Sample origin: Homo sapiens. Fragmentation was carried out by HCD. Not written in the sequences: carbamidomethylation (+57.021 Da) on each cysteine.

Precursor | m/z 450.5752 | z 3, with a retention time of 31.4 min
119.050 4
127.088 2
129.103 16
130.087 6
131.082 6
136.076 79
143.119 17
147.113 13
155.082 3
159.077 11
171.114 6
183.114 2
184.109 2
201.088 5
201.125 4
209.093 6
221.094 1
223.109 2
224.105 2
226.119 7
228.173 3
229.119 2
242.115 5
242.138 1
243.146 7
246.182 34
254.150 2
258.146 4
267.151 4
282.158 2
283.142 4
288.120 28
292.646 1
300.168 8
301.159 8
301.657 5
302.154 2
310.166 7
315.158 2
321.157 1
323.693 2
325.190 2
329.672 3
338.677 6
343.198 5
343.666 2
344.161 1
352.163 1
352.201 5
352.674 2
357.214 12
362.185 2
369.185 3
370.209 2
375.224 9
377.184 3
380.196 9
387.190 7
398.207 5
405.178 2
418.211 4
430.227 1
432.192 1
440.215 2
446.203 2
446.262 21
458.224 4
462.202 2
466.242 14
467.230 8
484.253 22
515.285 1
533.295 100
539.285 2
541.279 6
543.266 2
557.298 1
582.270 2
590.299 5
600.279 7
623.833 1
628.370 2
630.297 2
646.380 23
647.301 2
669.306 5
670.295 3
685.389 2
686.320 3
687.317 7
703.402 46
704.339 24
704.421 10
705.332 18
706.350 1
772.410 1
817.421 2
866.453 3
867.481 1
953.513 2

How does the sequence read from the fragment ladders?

The 3+ precursor ion, m/z 450.5752, has neutral mass 1348.704 Da.

The y series is read from the C-terminus and starts from water plus a proton (19.018):
y1 147.113: +128.095 = K
y2 246.182: +99.069 = V
y3 375.224: +129.042 = E
y4 446.262: +71.038 = A
y5 533.295: +87.033 = S
y6 646.380: +113.085 = L/I
y7 703.402: +57.022 = G
From the end of the y ladder to the whole peptide (MH+): 646.31 = a stretch that the mass alone does not identify

b series, read from the N-terminus, beginning at a proton (1.007):
b2 243.146: +242.139 = maybe E + L/I, or K + N; order not shown
b3 300.168: +57.022 = G
b5 484.253: +184.085 = maybe P + S; order not shown
b7 704.339: +220.086 = maybe G + Y; order not shown
b8 817.421: +113.082 = L/I

Across the two ladders, b 484.253 to the complement of y 703.402: 163.06 = Y

These steps get as far as <242.139>G<184.085>YGLSAEVK, leaving the gaps open. Mass does not tell L from I, so L stands for either.

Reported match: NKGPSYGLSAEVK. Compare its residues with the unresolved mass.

242.139: NK, 242.138 by calculation
184.085: PS, 184.085 by calculation
Total: 1348.699 Da calculated, 1348.704 Da from the precursor.

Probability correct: 0.99
Assignments:
ion	m/z
y5	533.295
Y immonium	136.076
y7	703.402
y2	246.182
internal SAE	288.120
b7	704.339
y6	646.380
b5	484.253
y4	446.262
internal GL-28	143.119
y1-18	129.103
b5-18	466.242
y1	147.113
y3-18	357.214
internal SA	159.077
b4-17	380.196
y3	375.224
b5-17	467.230
b3	300.168
internal SAEV	387.190
b2	243.146
b7-17	687.317
b2-17	226.119
internal SA-28	131.082
y1-17	130.087
internal GL	171.114
y7-18^2+	343.198
y7^2+	352.201
internal AE	201.088
internal GPS	242.115
y5^2+	267.151
y5-18^2+	258.146
internal LS	201.125
b3-17	283.142
y2-18	228.173
internal GP	155.082
b7^2+	352.674
y7-18	685.389
internal LS-18	183.114
b8	817.421
internal GPS-18	224.105
internal GPSY	405.178
internal GP-28	127.088
b7-18^2+	343.666
internal EV	229.119
internal KGPS	370.209
y6-18	628.370
y6^2+	323.693
b3-18	282.158
b6-18^2+	315.158
b6-17	630.297
internal YG	221.094
b7-17^2+	344.161
y5-18	515.285